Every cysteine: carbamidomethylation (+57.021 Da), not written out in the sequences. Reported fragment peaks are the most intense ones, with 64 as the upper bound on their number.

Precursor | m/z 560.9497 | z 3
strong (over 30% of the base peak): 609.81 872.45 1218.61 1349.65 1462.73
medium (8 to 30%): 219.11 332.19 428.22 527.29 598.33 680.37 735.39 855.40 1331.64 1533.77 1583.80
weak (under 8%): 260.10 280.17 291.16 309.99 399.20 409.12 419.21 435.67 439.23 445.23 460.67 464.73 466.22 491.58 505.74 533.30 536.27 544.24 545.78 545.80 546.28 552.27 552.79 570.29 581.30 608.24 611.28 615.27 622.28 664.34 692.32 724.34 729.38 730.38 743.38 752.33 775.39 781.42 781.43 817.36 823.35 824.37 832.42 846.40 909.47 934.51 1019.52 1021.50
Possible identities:
1. FAIMGAAFHHAVHGSK	confident
Modifications: none
Theoretical neutral mass: 1679.8355 Da
Protein match: Phosphate acyltransferase (plsX, Q9A8I5)
Position in protein: 160-175
Protein's organism: Caulobacter vibrioides
Observed mass: 1679.827 Da
Cleavage: one end was not made by the enzyme
Residues the ladder does not order: S15-K16
Annotation: 219.11 -> b2+ | 291.16 -> y3+ | 332.19 -> b3+ | 428.22 -> y4+ | 445.23 -> b4-H2O+ | 464.73 -> b9-H2O++ | 527.29 -> y5+ | 545.78 -> y10++ | 546.28 -> y10++ isotope | 581.30 -> y11++ | 598.33 -> y6+ | 609.81 -> y12++ | 724.34 -> b14++ | 735.39 -> y7+ | 872.45 -> y8+ | 1019.52 -> y9+ | 1218.61 -> y12+ | 1331.64 -> y13-H2O+ | 1349.65 -> y13+ | 1462.73 -> y14+ | 1533.77 -> y15+

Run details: The sample was sourced from Caulobacter vibrioides NA1000. Experimental condition: strain: NA1000; medium: PYE. Digested with trypsin. MS used: timsTOF Pro.